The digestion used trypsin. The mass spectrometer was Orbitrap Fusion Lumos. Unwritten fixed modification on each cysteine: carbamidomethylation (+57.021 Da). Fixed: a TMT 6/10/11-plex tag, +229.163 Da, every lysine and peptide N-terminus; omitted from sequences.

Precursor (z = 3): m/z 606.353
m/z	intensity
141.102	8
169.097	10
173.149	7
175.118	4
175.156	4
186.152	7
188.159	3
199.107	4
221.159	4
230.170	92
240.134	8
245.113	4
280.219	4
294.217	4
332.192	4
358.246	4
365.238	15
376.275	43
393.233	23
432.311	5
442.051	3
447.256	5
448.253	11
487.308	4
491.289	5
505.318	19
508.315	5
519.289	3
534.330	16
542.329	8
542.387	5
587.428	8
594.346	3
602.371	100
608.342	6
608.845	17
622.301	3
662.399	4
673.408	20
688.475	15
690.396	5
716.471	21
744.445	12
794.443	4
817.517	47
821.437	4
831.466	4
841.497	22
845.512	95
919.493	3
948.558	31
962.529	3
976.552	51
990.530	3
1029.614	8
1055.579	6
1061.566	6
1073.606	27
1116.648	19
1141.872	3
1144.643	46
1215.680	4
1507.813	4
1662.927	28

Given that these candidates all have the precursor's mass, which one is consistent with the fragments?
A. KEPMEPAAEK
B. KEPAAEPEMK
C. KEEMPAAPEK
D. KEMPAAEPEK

Best fit: C
How many b and y ions does each candidate match? 7 for A, 4 for B, 15 for C and 8 for D.

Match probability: 0.99
Peaks accounted for: internal PA-CO at 141.102, internal PA at 169.097, whole tag at 230.170, internal PAA at 240.134, b1++ at 294.217, y1 at 376.275, y2-H2O at 487.308, y2 at 505.318, b1 at 587.428, y3 at 602.371, b7++ at 608.342, y4 at 673.408, a2 at 688.475, b2 at 716.471, y5 at 744.445, a3 at 817.517, y6 at 841.497, b3 at 845.512, a4 at 948.558, b4 at 976.552, b5 at 1073.606, a6 at 1116.648, b6 at 1144.643, b7 at 1215.680